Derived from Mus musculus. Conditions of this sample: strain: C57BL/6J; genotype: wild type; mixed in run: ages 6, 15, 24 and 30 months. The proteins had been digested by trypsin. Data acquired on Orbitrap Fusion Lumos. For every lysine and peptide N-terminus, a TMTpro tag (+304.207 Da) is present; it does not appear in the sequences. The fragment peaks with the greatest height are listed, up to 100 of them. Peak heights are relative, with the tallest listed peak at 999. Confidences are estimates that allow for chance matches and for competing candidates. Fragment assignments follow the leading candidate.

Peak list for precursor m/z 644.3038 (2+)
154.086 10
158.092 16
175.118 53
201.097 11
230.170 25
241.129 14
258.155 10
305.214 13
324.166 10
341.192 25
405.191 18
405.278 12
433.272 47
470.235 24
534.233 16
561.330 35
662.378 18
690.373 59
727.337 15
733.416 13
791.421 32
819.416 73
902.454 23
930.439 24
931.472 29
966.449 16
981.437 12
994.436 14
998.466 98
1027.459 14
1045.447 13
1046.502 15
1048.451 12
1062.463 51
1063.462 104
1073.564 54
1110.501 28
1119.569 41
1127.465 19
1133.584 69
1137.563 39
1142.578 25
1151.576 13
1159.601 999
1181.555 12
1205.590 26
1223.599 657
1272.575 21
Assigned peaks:
y1: 175.12
b1: 433.27
b2: 561.33
b3: 690.37
b4: 819.42
b5: 966.45
y1-NH3: 158.09
y2-CH4SO: 258.16
y3-CH4SO: 405.19
y4-CH4SO: 534.23
b5-CH4SO: 902.45
a1: 405.28
a3: 662.38
a4: 791.42
cleaved tag: 305.21
Ranked matches:
  QQEEM(+15.99)M(+15.99)R - probable
Precursor error: +0.8 ppm
Share of listed intensity explained: 15%
Cleavages seen: 6 of 6
Organism: Mus musculus
Precursor neutral mass: 1286.593 Da